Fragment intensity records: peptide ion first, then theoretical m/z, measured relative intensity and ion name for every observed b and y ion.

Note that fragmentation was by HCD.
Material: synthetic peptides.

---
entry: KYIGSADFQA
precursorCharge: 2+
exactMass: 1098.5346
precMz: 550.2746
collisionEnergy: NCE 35
mz_array: [218.114, 292.166, 365.182, 368.187, 405.250, 441.721, 462.271, 549.303, 620.340, 735.367, 882.436, 1010.494]
intensity_array: [17, 10, 3, 4, 28, 1, 6, 8, 12, 100, 18, 1]
ann: ["y2+", "b2+", "y3+", "b7++", "b3+", "b8++", "b4+", "b5+", "b6+", "b7+", "b8+", "b9+"]

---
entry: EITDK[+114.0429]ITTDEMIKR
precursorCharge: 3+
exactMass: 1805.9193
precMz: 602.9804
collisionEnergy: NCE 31
mz_array: [175.119, 243.134, 274.173, 303.214, 338.694, 344.182, 396.208, 416.298, 446.731, 497.255, 547.338, 553.797, 674.866, 676.381, 732.380, 782.904, 791.408, 814.430, 839.446, 892.456, 993.503, 1106.587]
intensity_array: [18, 19, 7, 15, 14, 3, 9, 21, 15, 45, 26, 32, 46, 32, 42, 100, 43, 4, 6, 46, 68, 25]
ann: ["y1+", "b2+", "y4++", "y2+", "y5++", "b3+", "y6++", "y3+", "y7++", "y8++", "y4+", "y9++", "y10++", "y5+", "y11++", "y12++", "y6+", "b6+", "y13++", "y7+", "y8+", "y9+"]

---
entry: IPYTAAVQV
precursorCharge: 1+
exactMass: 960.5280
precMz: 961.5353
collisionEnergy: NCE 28
mz_array: [211.144, 246.145, 345.213, 374.207, 416.250, 475.255, 487.287, 546.292, 588.335, 617.329, 716.398, 751.398, 844.456, 848.451]
intensity_array: [10, 13, 5, 10, 2, 25, 4, 35, 7, 100, 85, 2, 41, 15]
ann: ["b2+", "y2+", "y3+", "b3+", "y4+", "b4+", "y5+", "b5+", "y6+", "b6+", "b7+", "y7+", "b8+", "y8+"]

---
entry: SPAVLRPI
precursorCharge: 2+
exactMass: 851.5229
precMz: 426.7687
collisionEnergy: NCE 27
mz_array: [185.092, 229.155, 256.129, 312.695, 355.198, 383.253, 385.256, 468.282, 498.340, 597.408, 624.383, 668.445, 765.498]
intensity_array: [32, 10, 32, 2, 8, 85, 12, 1, 65, 57, 6, 100, 5]
ann: ["b2+", "y2+", "b3+", "b6++", "b4+", "y7++", "y3+", "b5+", "y4+", "y5+", "b6+", "y6+", "y7+"]

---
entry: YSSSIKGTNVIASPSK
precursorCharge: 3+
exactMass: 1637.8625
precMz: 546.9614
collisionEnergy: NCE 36
mz_array: [147.113, 234.145, 251.103, 331.198, 418.230, 469.733, 489.267, 551.317, 602.351, 607.859, 651.375, 694.891, 701.419, 723.367, 738.407, 815.462, 824.415, 916.510, 938.458, 973.531, 1037.526, 1101.626]
intensity_array: [15, 18, 19, 100, 41, 1, 55, 16, 45, 4, 4, 9, 9, 1, 8, 6, 4, 6, 21, 43, 6, 16]
ann: ["y1+", "y2+", "b2+", "y3+", "y4+", "b9++", "y5+", "y11++", "y6+", "y12++", "y13++", "y14++", "y7+", "b7+", "y15++", "y8+", "b8+", "y9+", "b9+", "y10+", "b10+", "y11+"]

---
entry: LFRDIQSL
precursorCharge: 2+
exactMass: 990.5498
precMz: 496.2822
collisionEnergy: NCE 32
mz_array: [132.102, 219.134, 261.160, 266.648, 323.190, 347.193, 387.219, 417.261, 430.735, 532.288, 645.372, 731.405, 773.430, 860.462, 878.473]
intensity_array: [50, 70, 4, 10, 4, 1, 5, 8, 5, 52, 53, 13, 100, 32, 17]
ann: ["y1+", "y2+", "b2+", "b4++", "b5++", "y3+", "b6++", "b3+", "b7++", "b4+", "b5+", "y6+", "b6+", "b7+", "y7+"]

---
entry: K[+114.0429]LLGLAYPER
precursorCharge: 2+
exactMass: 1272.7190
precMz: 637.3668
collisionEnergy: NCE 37
mz_array: [175.119, 356.229, 401.214, 469.313, 564.278, 635.315, 639.419, 748.399, 805.420, 918.504, 1031.588]
intensity_array: [25, 12, 24, 15, 14, 25, 2, 11, 74, 100, 29]
ann: ["y1+", "b2+", "y3+", "b3+", "y4+", "y5+", "b5+", "y6+", "y7+", "y8+", "y9+"]

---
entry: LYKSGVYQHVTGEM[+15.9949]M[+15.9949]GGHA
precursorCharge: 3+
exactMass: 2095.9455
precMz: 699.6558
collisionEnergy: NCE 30
mz_array: [227.114, 277.155, 284.135, 405.250, 461.673, 470.250, 488.192, 492.282, 511.208, 538.780, 549.303, 579.737, 588.314, 635.228, 638.838, 643.766, 648.372, 667.349, 725.298, 764.270, 774.832, 803.343, 811.435, 821.292, 846.859, 878.905, 910.906, 922.339, 939.493, 992.438, 1021.408, 1076.552, 1158.467]
intensity_array: [28, 26, 5, 9, 6, 3, 10, 21, 2, 51, 3, 18, 25, 10, 11, 5, 9, 6, 15, 5, 4, 30, 5, 27, 100, 50, 54, 67, 24, 9, 21, 7, 9]
ann: ["y2+", "b2+", "y3+", "b3+", "y9++", "b8++", "y5+", "b4+", "y10++", "b9++", "b5+", "y11++", "b10++", "y6+", "b11++", "y12++", "b6+", "b12++", "y13++", "y7+", "y14++", "y15++", "b7+", "y8+", "y16++", "b15++", "y17++", "y9+", "b8+", "y18++", "y10+", "b9+", "y11+"]

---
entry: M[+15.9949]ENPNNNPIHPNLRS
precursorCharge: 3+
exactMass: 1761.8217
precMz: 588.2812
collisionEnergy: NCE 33
mz_array: [106.050, 262.151, 277.085, 293.669, 362.198, 375.235, 391.128, 418.741, 467.267, 489.278, 524.288, 581.310, 586.331, 638.331, 686.858, 716.267, 723.390, 743.879, 808.400, 836.474, 933.526, 1040.447, 1047.569, 1161.612, 1275.655]
intensity_array: [1, 3, 34, 4, 14, 2, 23, 1, 20, 3, 8, 9, 100, 9, 66, 1, 53, 10, 2, 6, 33, 1, 6, 5, 2]
ann: ["y1+", "y2+", "b2+", "y5++", "y6++", "y3+", "b3+", "y7++", "y8++", "y4+", "y9++", "y10++", "y5+", "y11++", "y12++", "b6+", "y6+", "y13++", "y14++", "y7+", "y8+", "b9+", "y9+", "y10+", "y11+"]

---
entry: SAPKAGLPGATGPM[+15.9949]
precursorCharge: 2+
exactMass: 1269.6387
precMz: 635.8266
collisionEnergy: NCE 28
mz_array: [159.076, 166.053, 256.129, 263.106, 320.127, 421.175, 455.261, 492.212, 512.283, 549.234, 553.304, 556.792, 592.311, 625.367, 646.286, 722.420, 759.371, 779.441, 816.392, 850.478, 887.429, 951.526, 1008.547, 1112.577]
intensity_array: [5, 13, 3, 100, 70, 33, 5, 2, 4, 2, 1, 64, 1, 34, 58, 1, 2, 2, 1, 21, 2, 13, 17, 5]
ann: ["b2+", "y1+", "b3+", "y2+", "y3+", "y4+", "b5+", "y5+", "b6+", "y6+", "b13++", "y12++", "y13++", "b7+", "y7+", "b8+", "y8+", "b9+", "y9+", "b10+", "y10+", "b11+", "b12+", "y12+"]

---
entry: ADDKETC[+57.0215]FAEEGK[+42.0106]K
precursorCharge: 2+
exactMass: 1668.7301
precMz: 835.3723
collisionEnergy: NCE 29
mz_array: [147.113, 187.071, 302.098, 317.218, 374.240, 430.193, 503.282, 559.236, 632.325, 660.284, 684.827, 703.362, 742.340, 820.314, 850.430, 967.383, 1010.461, 1038.420, 1111.509, 1240.551]
intensity_array: [23, 5, 6, 21, 52, 20, 38, 51, 23, 8, 38, 45, 100, 8, 43, 9, 63, 10, 97, 73]
ann: ["y1+", "b2+", "b3+", "y2+", "y3+", "b4+", "y4+", "b5+", "y5+", "b6+", "y11++", "y6+", "y12++", "b7+", "y7+", "b8+", "y8+", "b9+", "y9+", "y10+"]

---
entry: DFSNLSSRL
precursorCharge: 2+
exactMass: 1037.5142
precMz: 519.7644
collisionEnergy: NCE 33
mz_array: [132.102, 263.103, 288.203, 350.135, 375.235, 462.267, 464.178, 575.351, 577.262, 689.394, 776.426, 907.427]
intensity_array: [40, 51, 3, 10, 20, 100, 4, 51, 5, 37, 78, 3]
ann: ["y1+", "b2+", "y2+", "b3+", "y3+", "y4+", "b4+", "y5+", "b5+", "y6+", "y7+", "b8+"]

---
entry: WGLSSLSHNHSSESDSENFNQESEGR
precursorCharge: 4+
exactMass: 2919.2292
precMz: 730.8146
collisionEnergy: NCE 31
mz_array: [175.119, 232.140, 244.108, 353.162, 357.192, 361.183, 410.183, 444.224, 448.215, 483.717, 542.238, 577.258, 603.786, 646.928, 705.316, 711.823, 731.372, 755.339, 782.000, 812.853, 814.327, 819.359, 856.369, 868.431, 920.890, 966.428, 969.888, 977.912, 982.474, 1051.446, 1080.470, 1108.467, 1119.533, 1422.640]
intensity_array: [4, 20, 12, 1, 4, 9, 2, 1, 53, 1, 1, 52, 1, 3, 40, 6, 100, 6, 1, 18, 4, 48, 12, 2, 31, 10, 14, 45, 2, 10, 8, 3, 4, 1]
ann: ["y1+", "y2+", "b2+", "y6++", "b3+", "y3+", "y7++", "b4+", "y4+", "y8++", "b15+++", "y5+", "b11++", "y17+++", "y6+", "b13++", "b7+", "b14++", "b21+++", "b15++", "y14++", "y7+", "b16++", "b8+", "b17++", "y8+", "y17++", "b18++", "b9+", "b19++", "y9+", "b20++", "b10+", "b13+"]